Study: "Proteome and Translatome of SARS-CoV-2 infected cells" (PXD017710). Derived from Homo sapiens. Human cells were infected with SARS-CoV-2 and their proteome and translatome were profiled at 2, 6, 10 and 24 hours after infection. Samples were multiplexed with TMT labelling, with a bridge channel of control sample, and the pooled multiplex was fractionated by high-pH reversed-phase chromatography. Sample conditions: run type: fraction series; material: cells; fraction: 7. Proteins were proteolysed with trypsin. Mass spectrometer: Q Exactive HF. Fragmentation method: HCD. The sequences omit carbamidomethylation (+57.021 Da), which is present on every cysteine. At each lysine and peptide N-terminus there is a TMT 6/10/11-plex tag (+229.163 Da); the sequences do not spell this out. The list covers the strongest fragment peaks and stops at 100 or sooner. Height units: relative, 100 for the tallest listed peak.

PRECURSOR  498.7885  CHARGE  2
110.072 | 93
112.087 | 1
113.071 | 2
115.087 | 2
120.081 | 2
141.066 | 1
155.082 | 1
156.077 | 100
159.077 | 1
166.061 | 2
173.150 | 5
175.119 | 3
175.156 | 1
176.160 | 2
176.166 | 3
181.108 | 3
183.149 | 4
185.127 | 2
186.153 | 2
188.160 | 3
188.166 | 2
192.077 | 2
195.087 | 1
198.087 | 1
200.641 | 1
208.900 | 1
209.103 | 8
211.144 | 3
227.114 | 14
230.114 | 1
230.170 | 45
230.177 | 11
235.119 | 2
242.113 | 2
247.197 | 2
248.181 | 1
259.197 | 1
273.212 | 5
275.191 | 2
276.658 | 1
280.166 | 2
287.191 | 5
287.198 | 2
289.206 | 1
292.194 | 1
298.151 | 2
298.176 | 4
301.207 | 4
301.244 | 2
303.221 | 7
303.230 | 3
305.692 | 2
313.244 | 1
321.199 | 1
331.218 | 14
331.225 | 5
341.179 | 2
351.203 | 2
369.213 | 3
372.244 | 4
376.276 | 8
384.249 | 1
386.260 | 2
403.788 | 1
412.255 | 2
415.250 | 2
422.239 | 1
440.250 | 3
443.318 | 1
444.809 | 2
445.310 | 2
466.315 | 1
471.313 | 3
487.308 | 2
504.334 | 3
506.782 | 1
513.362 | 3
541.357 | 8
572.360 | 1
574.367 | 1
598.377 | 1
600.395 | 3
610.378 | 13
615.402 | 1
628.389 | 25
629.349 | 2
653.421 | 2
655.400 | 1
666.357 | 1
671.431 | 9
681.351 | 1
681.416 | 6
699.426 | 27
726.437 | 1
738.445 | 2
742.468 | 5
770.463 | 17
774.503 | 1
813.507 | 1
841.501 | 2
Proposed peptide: TPLSAAAH - very strong, 98%
Mods: only the fixed ones
Theoretical neutral mass: 995.5603 Da
Intensity explained: 74%
Bond coverage: 6 of 7
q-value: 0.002
Residues the ladder does not order: P2-L3
Matched peaks:
156.077 → y1
110.072 → imm(H)
230.170 → whole tag
699.426 → b5
628.389 → b4
770.463 → b6
227.114 → y2
331.218 → b1
610.378 → b4-18
671.431 → a5
541.357 → b3
209.103 → y2-18
303.221 → a1
681.416 → b5-18
742.468 → a6
298.176 → internal-PLS
183.149 → internal-PL-28
513.362 → a3
211.144 → internal-PL
600.395 → a4
369.213 → internal-PLSA
440.250 → internal-PLSAA
280.166 → internal-PLS-18
298.151 → y3
841.501 → b7
141.066 → internal-SA-18
230.114 → internal-SAA
813.507 → a7
159.077 → internal-SA
666.357 → y7